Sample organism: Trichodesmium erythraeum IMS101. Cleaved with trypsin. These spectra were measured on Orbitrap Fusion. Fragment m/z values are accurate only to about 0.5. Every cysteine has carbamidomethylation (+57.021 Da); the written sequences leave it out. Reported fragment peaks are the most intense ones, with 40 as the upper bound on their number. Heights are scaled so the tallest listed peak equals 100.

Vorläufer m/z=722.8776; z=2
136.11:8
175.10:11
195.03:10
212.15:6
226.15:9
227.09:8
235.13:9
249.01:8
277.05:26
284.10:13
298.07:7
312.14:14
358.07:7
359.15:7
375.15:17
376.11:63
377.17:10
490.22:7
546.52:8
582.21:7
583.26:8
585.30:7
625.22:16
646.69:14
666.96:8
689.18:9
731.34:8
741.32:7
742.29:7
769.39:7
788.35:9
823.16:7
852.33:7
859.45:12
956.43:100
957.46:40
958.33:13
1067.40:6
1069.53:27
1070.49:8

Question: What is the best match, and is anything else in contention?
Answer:
1) M(ox)EVIPQQLDSIR (almost certain, 99%)

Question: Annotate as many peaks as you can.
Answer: y1+ 175.10; a2+ 249.01; b2+ 277.05; b3-H2O+ 358.07; y3+ 375.15; b3+ 376.11; b3+ isotope 377.17; y4+ 490.22; y5-H2O+ 585.30; y6+ 731.34; y7+ 859.45; y8+ 956.43; y8+ isotope 957.46; y9+ 1069.53; b9+ 1070.49

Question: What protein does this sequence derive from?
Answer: Putative GAF sensor protein (Tery_3971, Q10XM8), residues 1 to 12.

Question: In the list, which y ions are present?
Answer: y1, y3, y4, y6, y7, y8 and y9.